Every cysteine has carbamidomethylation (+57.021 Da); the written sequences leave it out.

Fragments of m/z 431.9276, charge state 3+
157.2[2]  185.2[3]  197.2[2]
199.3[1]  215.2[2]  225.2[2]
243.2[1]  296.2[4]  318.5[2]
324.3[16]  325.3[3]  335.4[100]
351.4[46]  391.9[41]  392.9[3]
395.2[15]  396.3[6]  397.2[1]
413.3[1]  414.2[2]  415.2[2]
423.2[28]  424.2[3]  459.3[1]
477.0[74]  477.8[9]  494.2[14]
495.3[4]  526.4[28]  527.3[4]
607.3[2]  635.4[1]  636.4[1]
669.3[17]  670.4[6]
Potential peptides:
#1 EIVVAIPLFHR, probability 0.99
Molecular formula: C62H100N16O14
Precursor mass error: +0.4 ppm
Intensity explained: 85%
Backbone bonds with an ion: 4 of 10
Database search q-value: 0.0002
Neutral mass: 1292.761 Da
Fragment ions:
335.4	y5^2+
477.0	y8^2+
351.4	y9^3+
391.9	y6^2+
423.2	b4-18
526.4	y9^2+
669.3	y5
324.3	b3-18
494.2	b5-18
670.4	y5 isotope
495.3	b5-18 isotope
424.2	b4-18 isotope
607.3	b6-18
225.2	b2-18

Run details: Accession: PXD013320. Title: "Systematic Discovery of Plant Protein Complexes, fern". Sample organism: Ceratopteris richardii. Sample conditions: run type: fraction series; material: frond extract; extract: native extract, size exclusion chromatography. Digest: trypsin. Instrument used: Orbitrap Fusion. MS2 resolution: low (0.5 m/z tolerance).